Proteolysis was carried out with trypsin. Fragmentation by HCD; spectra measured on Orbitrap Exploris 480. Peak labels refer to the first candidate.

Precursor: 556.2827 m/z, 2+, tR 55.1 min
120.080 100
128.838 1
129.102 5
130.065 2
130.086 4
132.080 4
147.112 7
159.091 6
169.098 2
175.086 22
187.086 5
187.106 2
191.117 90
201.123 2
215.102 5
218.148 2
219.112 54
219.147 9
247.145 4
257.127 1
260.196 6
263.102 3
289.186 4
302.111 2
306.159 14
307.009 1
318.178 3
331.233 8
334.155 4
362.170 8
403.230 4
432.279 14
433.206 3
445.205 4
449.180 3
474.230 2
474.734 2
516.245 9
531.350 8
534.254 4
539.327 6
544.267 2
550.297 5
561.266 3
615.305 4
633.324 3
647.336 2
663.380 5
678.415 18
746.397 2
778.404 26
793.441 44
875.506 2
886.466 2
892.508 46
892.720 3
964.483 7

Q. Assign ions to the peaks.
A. y1 = 147.112, y2 = 218.148, y3 = 289.186, y4 = 403.230, y5 = 550.297, y6 = 663.380, y7 = 778.404, y8 = 964.483, b2 = 334.155, b3 = 449.180, y1-H2O = 129.102, y1-NH3 = 130.086, y2-NH3 = 201.123, y8-NH3^2+ = 474.230, a2 = 306.159, Imm-F = 120.080, Imm-W = 159.091, y8-NH3^2+ iso1 = 474.734

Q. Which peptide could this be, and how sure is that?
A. FWDLFNAAK
Confidence: 0.99

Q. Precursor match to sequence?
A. The calculated m/z is 556.2822, so the error is +0.9 ppm.

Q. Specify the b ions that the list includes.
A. b2 and b3.